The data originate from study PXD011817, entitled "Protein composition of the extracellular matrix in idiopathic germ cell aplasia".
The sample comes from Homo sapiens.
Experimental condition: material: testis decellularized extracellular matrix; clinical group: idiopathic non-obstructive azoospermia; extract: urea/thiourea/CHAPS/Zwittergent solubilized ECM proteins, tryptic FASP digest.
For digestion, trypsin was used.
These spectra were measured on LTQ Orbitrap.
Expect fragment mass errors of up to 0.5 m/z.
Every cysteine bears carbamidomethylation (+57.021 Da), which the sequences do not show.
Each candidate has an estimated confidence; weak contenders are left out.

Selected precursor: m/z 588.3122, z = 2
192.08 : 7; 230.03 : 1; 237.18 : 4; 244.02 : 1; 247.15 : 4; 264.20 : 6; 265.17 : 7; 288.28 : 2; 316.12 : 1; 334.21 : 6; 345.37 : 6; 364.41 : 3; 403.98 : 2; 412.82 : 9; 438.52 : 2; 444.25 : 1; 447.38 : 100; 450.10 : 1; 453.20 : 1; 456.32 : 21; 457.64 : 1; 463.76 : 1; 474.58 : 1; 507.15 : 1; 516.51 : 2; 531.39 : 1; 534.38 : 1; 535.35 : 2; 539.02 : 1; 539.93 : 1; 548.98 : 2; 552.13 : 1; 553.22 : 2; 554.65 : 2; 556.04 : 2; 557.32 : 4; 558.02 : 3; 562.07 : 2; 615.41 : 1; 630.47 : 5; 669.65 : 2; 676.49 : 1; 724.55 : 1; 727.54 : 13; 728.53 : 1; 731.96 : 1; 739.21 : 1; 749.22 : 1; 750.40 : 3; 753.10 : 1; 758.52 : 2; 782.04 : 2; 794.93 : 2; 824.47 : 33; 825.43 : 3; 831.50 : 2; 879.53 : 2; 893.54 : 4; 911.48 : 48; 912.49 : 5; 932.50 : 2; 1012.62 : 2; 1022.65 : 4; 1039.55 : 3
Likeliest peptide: YTSPPWVTPK (prob. 0.99)
Formula: C57H82N12O15; Backbone bonds with an ion: 7 of 9; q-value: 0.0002; Neutral mass: 1174.610 Da
Explained peaks: 345.37 = y3; 630.47 = y5; 727.54 = y6; 364.41 = y6(2+); 824.47 = y7; 412.82 = y7(2+); 911.48 = y8; 456.32 = y8(2+); 1012.62 = y9; 265.17 = b2; 932.50 = b8; 893.54 = y8-H2O; 447.38 = y8-H2O(2+); 247.15 = b2-H2O; 334.21 = b3-H2O; 237.18 = a2; 728.53 = y6+i; 825.43 = y7+i; 912.49 = y8+i